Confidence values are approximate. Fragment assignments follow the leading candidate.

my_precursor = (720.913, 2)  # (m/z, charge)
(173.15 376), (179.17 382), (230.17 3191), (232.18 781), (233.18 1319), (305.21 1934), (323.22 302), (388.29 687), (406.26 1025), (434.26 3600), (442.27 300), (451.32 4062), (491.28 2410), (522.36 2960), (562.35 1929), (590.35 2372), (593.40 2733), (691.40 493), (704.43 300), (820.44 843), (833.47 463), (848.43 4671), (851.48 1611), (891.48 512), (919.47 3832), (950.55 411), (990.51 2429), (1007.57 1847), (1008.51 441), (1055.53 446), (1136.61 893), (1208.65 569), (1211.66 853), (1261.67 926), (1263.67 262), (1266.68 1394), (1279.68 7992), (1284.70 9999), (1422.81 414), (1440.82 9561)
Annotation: cleaved tag = 305.21 | a1 = 406.26 | b1 = 434.26 | y1 = 451.32 | b2 = 491.28 | y2 = 522.36 | a3 = 562.35 | b3 = 590.35 | y3 = 593.40 | y4-H2O = 704.43 | a5 = 820.44 | y5-H2O = 833.47 | b5 = 848.43 | y5 = 851.48 | a6 = 891.48 | b6 = 919.47 | y6 = 950.55 | b7 = 990.51 | y7 = 1007.57 | prec = 1440.82
Peptide candidates:
- (tmtpro)-EGVEEAAK(tmtpro) [0.99]
Mods: a TMTpro tag on the N-terminus and a TMTpro tag on K8
Formula: C50[13C]14H107N11[15N]4O21
Calculated monoisotopic mass: 1439.8117 Da
Organism: Homo sapiens
Residues the ladder does not order: none

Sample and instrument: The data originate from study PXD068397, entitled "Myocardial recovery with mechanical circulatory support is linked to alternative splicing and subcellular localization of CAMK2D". The sample originates from Homo sapiens. Heart tissue reduced/alkylated (TCEP, chloroacetamide), SP3 Lys-C/trypsin digestion, TiO2 then Fe-NTA phosphopeptide enrichment, TMTpro labelling, high-pH reversed-phase fractionation into 12 fractions, nanoLC C18 on Q Exactive HF-X, DDA top15 HCD. The proteins had been digested by trypsin. The experiment used Q Exactive HF-X as its mass spectrometer. Fragment peaks have been charge-reduced to 1+ wherever their charge could be determined.